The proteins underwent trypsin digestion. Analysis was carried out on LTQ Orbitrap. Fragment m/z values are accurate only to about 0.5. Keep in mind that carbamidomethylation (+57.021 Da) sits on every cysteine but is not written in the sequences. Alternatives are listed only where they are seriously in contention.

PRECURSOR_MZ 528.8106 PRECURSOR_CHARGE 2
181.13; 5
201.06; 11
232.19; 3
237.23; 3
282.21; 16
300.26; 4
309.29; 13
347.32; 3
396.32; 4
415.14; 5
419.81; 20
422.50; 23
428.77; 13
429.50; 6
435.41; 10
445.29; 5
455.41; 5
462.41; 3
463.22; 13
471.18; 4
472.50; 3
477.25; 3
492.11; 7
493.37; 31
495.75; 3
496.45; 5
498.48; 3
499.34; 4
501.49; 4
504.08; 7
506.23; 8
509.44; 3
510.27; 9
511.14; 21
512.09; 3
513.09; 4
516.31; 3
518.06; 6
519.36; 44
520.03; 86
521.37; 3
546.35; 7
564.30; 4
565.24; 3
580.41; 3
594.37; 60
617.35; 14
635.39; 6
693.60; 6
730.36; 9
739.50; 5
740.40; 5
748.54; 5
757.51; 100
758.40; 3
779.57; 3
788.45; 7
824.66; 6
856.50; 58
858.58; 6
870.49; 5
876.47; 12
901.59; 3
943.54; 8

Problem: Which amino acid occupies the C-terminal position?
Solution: Arginine, i.e. R.

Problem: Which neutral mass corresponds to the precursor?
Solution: The expression (m/z − 1.00728) × 2 evaluates to 1055.607 Da.

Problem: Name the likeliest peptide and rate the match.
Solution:
* LSVYTALQR[Label:13C(6)]	99%

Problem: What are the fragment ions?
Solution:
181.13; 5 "y1"
201.06; 11 "b2"
232.19; 3 "?"
237.23; 3 "?"
282.21; 16 "b3-H2O"
300.26; 4 "b3"
309.29; 13 "y2"
347.32; 3 "?"
396.32; 4 "?"
415.14; 5 "?"
419.81; 20 "y7-H2O^2"
422.50; 23 "?"
428.77; 13 "y7^2"
429.50; 6 "?"
435.41; 10 "?"
445.29; 5 "b4-H2O"
455.41; 5 "?"
462.41; 3 "?"
463.22; 13 "b4"
471.18; 4 "?"
472.50; 3 "?"
477.25; 3 "?"
492.11; 7 "?"
493.37; 31 "y4"
495.75; 3 "?"
496.45; 5 "?"
498.48; 3 "?"
499.34; 4 "?"
501.49; 4 "?"
504.08; 7 "?"
506.23; 8 "?"
509.44; 3 "?"
510.27; 9 "?"
511.14; 21 "?"
512.09; 3 "?"
513.09; 4 "?"
516.31; 3 "?"
518.06; 6 "?"
519.36; 44 "?"
520.03; 86 "p-H2O^2"
521.37; 3 "?"
546.35; 7 "b5-H2O"
564.30; 4 "b5"
565.24; 3 "?"
580.41; 3 "?"
594.37; 60 "y5"
617.35; 14 "b6-H2O"
635.39; 6 "b6"
693.60; 6 "?"
730.36; 9 "b7-H2O"
739.50; 5 "y6-H2O"
740.40; 5 "?"
748.54; 5 "b7"
757.51; 100 "y6"
758.40; 3 "y6+i"
779.57; 3 "?"
788.45; 7 "?"
824.66; 6 "?"
856.50; 58 "y7"
858.58; 6 "b8-H2O"
870.49; 5 "?"
876.47; 12 "b8"
901.59; 3 "?"
943.54; 8 "y8"